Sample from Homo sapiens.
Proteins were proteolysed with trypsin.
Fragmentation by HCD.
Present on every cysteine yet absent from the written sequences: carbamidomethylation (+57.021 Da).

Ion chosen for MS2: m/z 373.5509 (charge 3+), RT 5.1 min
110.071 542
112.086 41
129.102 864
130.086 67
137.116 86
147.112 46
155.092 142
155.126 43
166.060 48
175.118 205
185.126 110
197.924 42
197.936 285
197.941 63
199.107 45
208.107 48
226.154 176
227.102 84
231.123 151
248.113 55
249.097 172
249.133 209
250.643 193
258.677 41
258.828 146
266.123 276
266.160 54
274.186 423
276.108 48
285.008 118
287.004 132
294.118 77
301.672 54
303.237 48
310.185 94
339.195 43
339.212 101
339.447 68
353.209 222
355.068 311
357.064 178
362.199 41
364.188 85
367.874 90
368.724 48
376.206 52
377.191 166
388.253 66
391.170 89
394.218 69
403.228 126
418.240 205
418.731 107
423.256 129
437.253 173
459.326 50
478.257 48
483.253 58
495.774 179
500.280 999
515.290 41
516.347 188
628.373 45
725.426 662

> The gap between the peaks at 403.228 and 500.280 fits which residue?
It works out to 97.052, which fits proline (P) (residue mass 97.053).

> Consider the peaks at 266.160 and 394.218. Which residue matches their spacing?
The interval measures 128.058 and matches glutamine (Q), residue mass 128.059.

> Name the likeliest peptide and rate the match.
  KHQPKPEVR	almost certain

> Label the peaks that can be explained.
110.071 = imm H, 112.086 = imm R-NH3, 175.118 = y1, 199.107 = PE-CO internal, 226.154 = PK internal, 227.102 = PE internal, 249.133 = b2-NH3, 250.643 = y4(2+), 266.123 = HQ internal, 266.160 = b2, 274.186 = y2, 301.672 = b5-NH3(2+), 310.185 = b5(2+), 367.874 = prec-NH3(3+), 376.206 = b3-H2O, 377.191 = b3-NH3, 394.218 = b3, 403.228 = y3, 418.240 = y7-H2O(2+), 418.731 = y7-NH3(2+), 483.253 = y4-NH3, 495.774 = y8(2+), 500.280 = y4, 628.373 = y5, 725.426 = y6

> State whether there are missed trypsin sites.
Yes: after K1 (1 in all).